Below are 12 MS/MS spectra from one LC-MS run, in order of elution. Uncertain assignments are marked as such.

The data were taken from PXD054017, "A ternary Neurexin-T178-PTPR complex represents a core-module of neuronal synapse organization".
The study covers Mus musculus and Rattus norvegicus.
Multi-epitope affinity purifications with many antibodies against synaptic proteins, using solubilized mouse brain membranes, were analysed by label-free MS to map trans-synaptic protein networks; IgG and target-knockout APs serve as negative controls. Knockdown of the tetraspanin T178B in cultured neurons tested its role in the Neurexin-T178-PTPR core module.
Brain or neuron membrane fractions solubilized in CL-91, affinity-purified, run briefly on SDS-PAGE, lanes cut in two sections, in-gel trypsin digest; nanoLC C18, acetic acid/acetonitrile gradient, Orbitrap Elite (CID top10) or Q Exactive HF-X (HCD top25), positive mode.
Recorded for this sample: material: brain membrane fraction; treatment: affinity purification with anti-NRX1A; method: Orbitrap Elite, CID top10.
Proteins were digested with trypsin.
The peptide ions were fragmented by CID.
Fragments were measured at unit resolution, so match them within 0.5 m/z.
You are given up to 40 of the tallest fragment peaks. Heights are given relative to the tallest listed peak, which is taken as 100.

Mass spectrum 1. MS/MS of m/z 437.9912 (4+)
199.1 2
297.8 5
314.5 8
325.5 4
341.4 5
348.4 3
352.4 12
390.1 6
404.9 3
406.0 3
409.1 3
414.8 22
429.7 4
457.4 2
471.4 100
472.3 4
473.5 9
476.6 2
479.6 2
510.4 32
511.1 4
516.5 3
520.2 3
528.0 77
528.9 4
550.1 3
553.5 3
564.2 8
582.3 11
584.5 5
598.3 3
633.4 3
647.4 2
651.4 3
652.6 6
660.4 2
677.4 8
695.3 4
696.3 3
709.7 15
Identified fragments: 471.4: y8++ | 528.0: y9++ | 414.8: y7++ | 709.7: y13-H2O++ | 352.4: y9+++ | 582.3: b6+ | 473.5: y13-H2O+++ | 564.2: b6-H2O+ | 677.4: b7-H2O+ | 584.5: y10++ | 695.3: b7+ | 457.4: y4+
Likeliest peptide: T(-18.01)TEPNGLILFSHGKPR (25%); else TT(-18.01)EPNGLILFSHGKPR (25%); else TTE(-18.01)PNGLILFSHGKPR (25%); else anything else (25%)
Too few site-determining ions to place the modification firmly.

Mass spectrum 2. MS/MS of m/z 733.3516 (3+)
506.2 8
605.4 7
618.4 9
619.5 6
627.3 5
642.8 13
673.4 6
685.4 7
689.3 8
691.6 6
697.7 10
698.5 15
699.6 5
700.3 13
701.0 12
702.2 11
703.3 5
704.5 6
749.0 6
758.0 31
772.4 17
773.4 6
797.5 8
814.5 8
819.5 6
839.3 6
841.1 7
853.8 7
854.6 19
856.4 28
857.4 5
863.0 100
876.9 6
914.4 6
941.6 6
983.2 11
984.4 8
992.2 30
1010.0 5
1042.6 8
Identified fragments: 863.0: y14++ | 758.0: y12++ | 856.4: y7+ | 700.3: y11++ | 642.8: y10++ | 618.4: y15+++ | 814.5: y13++ | 797.5: b14++ | 506.2: y4+ | 1042.6: y8+ | 605.4: y5+ | 914.4: b9+ | 857.4: y7+ iso1
Likeliest peptide: GSSNKPLN(+0.98)DNQWHNVMISR (90%)
Modified residues: deamidation on N8 | Molecular formula: C92H144N30O31S

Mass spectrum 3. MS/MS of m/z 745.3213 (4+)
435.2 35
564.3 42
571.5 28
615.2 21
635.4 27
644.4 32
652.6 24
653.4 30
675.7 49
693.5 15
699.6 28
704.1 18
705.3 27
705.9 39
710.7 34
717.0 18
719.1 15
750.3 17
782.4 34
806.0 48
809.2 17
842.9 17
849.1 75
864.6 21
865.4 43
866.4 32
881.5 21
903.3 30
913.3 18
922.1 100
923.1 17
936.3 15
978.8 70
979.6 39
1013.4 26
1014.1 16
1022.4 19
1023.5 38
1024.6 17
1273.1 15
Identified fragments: 922.1: b17++ | 849.1: b24+++ | 978.8: b18++ | 806.0: b23+++ or y14-H2O++ | 865.4: y7+ | 564.3: y4+ | 1023.5: y9+ | 435.2: y3+ | 571.5: b16+++ | 635.4: y5+ | 652.6: b18+++ | 881.5: b9+ | 615.2: b17+++ | 1022.4: b19++ | 913.3: b17-NH3++ or b17-H2O++ | 750.3: y6+ | 1024.6: y9+ iso1 | 936.3: y8+ or y16++
Likeliest peptide: DPGGRGEPDPERSS(+79.97)PPMLSADDAEYPR (75%); else DPGGRGEPDPERS(+79.97)SPPMLSADDAEYPR (10%); else anything else (15%)
Too few site-determining ions to place the modification firmly.

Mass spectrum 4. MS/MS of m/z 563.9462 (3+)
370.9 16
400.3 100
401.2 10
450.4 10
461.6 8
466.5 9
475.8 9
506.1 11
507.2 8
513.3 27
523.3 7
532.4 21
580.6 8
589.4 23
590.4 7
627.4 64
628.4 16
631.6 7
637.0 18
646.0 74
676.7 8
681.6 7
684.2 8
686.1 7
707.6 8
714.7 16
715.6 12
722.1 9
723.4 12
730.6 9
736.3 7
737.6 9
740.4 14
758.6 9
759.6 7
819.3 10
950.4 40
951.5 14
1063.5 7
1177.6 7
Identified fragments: 400.3: y3+ | 646.0: b11++ | 627.4: y5+ | 950.4: b8+ | 513.3: y4+ | 589.4: b10++ | 532.4: b9++ | 637.0: b11-H2O++ | 628.4: y5+ iso1 | 370.9: y6++ | 740.4: y6+ | 951.5: b8+ iso1 | 723.4: y6-NH3+ | 506.1: b4+ | 819.3: b7+ | 401.2: y3+ iso1 | 730.6: y12++ | 758.6: b13++ | 475.8: b8++ | 1063.5: b9+ | 1177.6: b10+ | 523.3: b9-H2O++
Likeliest peptide: N(+0.98)DFKPDTMINLPQR (95%)
Modified residues: deamidation on N1 | Molecular formula: C73H116N20O24S

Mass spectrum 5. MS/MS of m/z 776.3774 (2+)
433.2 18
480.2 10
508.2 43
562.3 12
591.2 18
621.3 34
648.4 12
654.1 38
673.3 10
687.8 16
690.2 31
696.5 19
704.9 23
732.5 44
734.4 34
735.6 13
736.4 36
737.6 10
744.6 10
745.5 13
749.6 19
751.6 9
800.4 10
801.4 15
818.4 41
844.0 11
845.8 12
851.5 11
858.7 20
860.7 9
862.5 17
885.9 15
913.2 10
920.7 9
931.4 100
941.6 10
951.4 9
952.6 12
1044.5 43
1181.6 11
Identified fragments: 931.4: y8+ | 508.2: b4+ | 1044.5: y9+ | 818.4: y7+ | 621.3: b5+ | 734.4: b6+ | 690.2: y6+ | 704.9: y12++ | 591.2: y10++ | 433.2: y4+ | 862.5: b7+ | 562.3: y5+ | 648.4: y11++ | 1181.6: y10+ | 480.2: a4+
Likeliest peptide: (+27.99)-DLNHLLQQESGNR (90%)
Modified residues: formylation on the N-terminus | Molecular formula: C63H102N22O24

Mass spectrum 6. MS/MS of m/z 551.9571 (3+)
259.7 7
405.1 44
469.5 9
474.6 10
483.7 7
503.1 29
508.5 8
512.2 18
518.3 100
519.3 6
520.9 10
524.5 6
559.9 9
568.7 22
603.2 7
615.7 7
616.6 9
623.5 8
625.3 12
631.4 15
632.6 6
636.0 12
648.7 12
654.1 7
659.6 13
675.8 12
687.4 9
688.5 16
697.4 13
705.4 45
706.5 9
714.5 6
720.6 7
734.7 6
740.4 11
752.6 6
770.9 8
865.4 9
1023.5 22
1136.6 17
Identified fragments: 518.3: y4+ | 405.1: y3+ | 1023.5: b9+ | 568.7: b10++ | 512.2: b9++ | 1136.6: b10+ | 688.5: y6+ | 631.4: y5+ | 697.4: y12-H2O++ | 625.3: b11++ | 675.8: b12++ | 740.4: b13++ | 865.4: b7+ | 616.6: b11-H2O++ | 559.9: b10-H2O++ | 770.9: y13++ | 483.7: b8++ | 259.7: y4++ | 519.3: y4+ iso1 | 632.6: y5+ iso1
Likeliest peptide: LEFHNIE(-18.01)TGIITER (55%); else LEFHNIET(-18.01)GIITER (20%); else LE(-18.01)FHNIETGIITER (10%); else anything else (15%)
Too few site-determining ions to place the modification firmly.

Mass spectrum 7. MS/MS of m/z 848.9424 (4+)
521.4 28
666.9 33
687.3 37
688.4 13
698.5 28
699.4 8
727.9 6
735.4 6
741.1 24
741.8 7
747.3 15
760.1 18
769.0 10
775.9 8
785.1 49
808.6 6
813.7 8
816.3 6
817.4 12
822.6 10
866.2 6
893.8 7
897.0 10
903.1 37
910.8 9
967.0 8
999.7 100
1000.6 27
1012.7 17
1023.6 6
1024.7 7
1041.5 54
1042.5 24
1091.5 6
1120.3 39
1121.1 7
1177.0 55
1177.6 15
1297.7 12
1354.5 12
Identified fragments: 999.7: b20++ | 1177.0: b24++ | 1041.5: y11+ | 785.1: b24+++ | 1120.3: b23++ | 903.1: b28+++ | 687.3: y7+ | 666.9: b20+++ | 521.4: y11++ | 698.5: y15++ | 1042.5: y11+ iso1 | 747.3: b23+++ | 688.4: y7+ iso1 | 817.4: b16++ or b25+++ | 769.0: b15++ | 1023.6: y11-H2O+ | 866.2: b17++
Likeliest peptide: RLN(+0.98)NLSPASHLASSSPPPGLPSGLPSGLPSGSPSR (45%); else RLNN(+0.98)LSPASHLASSSPPPGLPSGLPSGLPSGSPSR (40%); else anything else (15%)
Too few site-determining ions to place the modification firmly.

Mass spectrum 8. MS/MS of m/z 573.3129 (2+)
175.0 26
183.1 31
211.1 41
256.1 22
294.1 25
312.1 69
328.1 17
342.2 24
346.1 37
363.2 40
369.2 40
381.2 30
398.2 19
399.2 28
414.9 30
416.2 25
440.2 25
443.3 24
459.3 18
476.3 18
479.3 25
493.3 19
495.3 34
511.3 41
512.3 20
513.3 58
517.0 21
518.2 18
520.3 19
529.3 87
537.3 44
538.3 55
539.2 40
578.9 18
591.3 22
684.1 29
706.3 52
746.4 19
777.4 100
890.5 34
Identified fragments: 777.4: y7+ | 538.3: b5-NH3+ | 706.3: y6+ | 537.3: b5-H2O+ | 369.2: b3+ | 890.5: y8+ | 440.2: b4+ | 294.1: y2+ | 256.1: b2+ | 591.3: y5+ | 493.3: y9-H2O++ | 476.3: y4-H2O+
Likeliest peptide: (+27.99)-NIIADPVTFK (85%); else anything else (15%)
Modified residues: formylation on the N-terminus | Molecular formula: C53H84N12O16

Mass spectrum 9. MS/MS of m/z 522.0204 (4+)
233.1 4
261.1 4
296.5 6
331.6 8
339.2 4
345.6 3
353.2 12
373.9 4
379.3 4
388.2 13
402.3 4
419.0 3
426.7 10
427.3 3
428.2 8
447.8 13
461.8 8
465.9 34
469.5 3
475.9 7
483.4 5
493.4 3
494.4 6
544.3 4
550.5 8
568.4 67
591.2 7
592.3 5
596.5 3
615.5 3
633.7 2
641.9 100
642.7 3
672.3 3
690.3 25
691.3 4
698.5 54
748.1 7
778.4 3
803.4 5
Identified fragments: 641.9: y10++ | 568.4: y9++ | 698.5: y11++ or b12++ | 465.9: y11+++ | 690.3: y5+ or b6+ | 447.8: y7++ | 353.2: b7-H3PO4++ | 426.7: b8-H3PO4++ | 550.5: y14+++ | 591.2: b5+ | 748.1: y12++ | 475.9: b8++ | 803.4: b7+ | 483.4: b9-H3PO4++ | 339.2: b3-H3PO4+ | 778.4: b14-H3PO4++
Likeliest peptide: LRS(+79.97)PGVLFLQFGEETRR (95%)
Modified residues: phosphorylation on S3 | Molecular formula: C90H146N27O28P

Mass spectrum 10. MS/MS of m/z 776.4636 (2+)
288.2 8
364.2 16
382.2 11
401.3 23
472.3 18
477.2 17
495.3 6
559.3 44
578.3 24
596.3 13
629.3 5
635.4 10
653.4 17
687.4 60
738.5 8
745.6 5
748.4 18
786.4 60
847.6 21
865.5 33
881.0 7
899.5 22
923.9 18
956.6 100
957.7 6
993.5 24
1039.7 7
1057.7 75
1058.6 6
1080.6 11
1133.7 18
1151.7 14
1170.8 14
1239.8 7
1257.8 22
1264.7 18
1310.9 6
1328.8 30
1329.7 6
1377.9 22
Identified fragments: -
Likeliest peptide: unknown

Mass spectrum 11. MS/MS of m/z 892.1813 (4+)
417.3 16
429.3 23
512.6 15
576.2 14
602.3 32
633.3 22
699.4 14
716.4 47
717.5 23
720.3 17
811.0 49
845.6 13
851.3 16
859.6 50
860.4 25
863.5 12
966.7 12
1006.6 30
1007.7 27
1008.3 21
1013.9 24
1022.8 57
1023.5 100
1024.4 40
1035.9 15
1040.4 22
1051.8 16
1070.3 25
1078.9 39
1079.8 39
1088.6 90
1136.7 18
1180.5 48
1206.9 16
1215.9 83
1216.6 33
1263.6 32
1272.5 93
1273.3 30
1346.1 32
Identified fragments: 1023.5: y8+ | 1272.5: b24++ | 1215.9: b23++ | 1022.8: b19++ | 1180.5: b22++ | 716.4: y6+ | 1024.4: y8+ iso1 | 1078.9: b20++ | 1346.1: b25++ | 602.3: y5+ | 1006.6: y8-NH3+ | 1070.3: b20-H2O++ | 1013.9: b19-H2O++ or b19-NH3++ | 717.5: y6+ iso1 | 1136.7: y9+ | 417.3: y3+ | 851.3: b16-H2O++ or b16-NH3++ | 1035.9: y28+++ | 512.6: y8++ | 699.4: y6-NH3+ | 863.5: b8+
Likeliest peptide: EGFQGC(+57.02)LASVDLN(+0.98)GRLPDLISDALFC(+57.02)NGQIER (80%); else anything else (20%)

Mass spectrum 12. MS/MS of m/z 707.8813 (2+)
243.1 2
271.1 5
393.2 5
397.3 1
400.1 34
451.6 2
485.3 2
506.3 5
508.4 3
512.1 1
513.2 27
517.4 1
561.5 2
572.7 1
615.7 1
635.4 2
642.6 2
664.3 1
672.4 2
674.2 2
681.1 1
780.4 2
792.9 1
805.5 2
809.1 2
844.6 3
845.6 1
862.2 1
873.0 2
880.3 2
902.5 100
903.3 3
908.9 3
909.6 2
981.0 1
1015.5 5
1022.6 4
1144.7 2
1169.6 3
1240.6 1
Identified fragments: 902.5: y8+ | 400.1: b3+ | 513.2: b4+ | 506.3: y4+ | 271.1: b2+ | 1015.5: y9+ | 393.2: y3+ | 1022.6: b9+ | 1169.6: b10+ | 508.4: y9++ | 1144.7: y10+ | 780.4: b7+
Likeliest peptide: (+27.99)-EIEIPLGELFAR (90%)
Modified residues: formylation on the N-terminus | Molecular formula: C65H103N15O20